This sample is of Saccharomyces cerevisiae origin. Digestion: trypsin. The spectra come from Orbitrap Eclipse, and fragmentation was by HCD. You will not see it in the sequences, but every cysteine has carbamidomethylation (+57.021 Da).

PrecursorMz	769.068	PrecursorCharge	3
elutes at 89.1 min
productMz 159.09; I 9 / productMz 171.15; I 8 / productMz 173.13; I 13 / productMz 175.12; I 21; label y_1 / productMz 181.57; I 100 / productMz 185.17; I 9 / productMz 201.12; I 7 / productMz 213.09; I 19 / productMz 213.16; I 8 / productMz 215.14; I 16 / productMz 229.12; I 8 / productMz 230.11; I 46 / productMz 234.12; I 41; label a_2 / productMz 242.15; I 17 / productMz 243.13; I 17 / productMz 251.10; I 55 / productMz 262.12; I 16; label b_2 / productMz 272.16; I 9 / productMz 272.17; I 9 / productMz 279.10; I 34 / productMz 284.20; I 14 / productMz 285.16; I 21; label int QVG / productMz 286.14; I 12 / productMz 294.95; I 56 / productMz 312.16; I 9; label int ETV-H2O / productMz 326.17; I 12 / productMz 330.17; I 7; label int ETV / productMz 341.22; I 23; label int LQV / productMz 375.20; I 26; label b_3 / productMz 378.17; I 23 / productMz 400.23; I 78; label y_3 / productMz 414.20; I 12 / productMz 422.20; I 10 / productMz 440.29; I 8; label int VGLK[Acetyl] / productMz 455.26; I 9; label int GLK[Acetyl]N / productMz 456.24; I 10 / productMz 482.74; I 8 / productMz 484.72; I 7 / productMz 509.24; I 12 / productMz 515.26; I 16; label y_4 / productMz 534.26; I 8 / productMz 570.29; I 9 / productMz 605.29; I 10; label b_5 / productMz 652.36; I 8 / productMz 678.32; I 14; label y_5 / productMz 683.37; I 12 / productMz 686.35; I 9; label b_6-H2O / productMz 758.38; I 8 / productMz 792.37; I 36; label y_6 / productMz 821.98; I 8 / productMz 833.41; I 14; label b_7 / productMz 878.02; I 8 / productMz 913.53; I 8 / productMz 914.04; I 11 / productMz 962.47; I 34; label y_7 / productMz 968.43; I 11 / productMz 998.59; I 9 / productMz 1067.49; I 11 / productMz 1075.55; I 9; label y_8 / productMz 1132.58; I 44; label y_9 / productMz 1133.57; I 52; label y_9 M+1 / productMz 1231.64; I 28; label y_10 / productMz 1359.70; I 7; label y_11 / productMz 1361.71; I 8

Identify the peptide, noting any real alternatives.
#1 NFLETVELQVGLK[Acetyl]NYDPQR, probability 0.99

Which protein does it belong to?
Large ribosomal subunit protein uL1A (RPL1A, P0CX43), residues 27 to 45.

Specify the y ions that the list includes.
y1, y3, y4, y5, y6, y7, y8, y9, y10 and y11.

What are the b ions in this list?
b2, b3, b5 and b7.

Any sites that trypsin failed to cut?
No missed sites.